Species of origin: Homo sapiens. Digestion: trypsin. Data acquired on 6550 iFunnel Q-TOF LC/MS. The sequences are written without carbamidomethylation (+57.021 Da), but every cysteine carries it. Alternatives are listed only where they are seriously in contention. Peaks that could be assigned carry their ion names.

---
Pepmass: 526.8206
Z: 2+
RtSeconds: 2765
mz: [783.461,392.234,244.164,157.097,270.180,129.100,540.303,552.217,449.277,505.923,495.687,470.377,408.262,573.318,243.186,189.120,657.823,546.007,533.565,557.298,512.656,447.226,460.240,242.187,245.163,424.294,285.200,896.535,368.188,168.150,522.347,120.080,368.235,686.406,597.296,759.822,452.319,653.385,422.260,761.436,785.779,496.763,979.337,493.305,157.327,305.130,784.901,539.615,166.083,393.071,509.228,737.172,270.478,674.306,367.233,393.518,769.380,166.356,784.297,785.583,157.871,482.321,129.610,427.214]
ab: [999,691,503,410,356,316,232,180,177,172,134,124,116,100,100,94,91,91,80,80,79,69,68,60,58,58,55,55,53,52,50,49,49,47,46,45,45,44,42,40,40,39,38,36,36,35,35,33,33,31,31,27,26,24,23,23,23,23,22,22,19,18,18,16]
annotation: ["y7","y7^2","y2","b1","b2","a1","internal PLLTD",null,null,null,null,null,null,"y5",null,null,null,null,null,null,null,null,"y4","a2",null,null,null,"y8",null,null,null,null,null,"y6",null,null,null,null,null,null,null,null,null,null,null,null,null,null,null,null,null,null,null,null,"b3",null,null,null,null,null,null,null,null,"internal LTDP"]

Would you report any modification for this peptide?
Yes. To be listed: carbamylation on the N-terminus.

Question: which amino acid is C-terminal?
Lysine [K].

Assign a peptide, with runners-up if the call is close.
1) [Carbamyl]-IIPLLTDPK (fairly confident, 85%)

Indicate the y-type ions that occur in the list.
y2, y4, y5, y6, y7 and y8.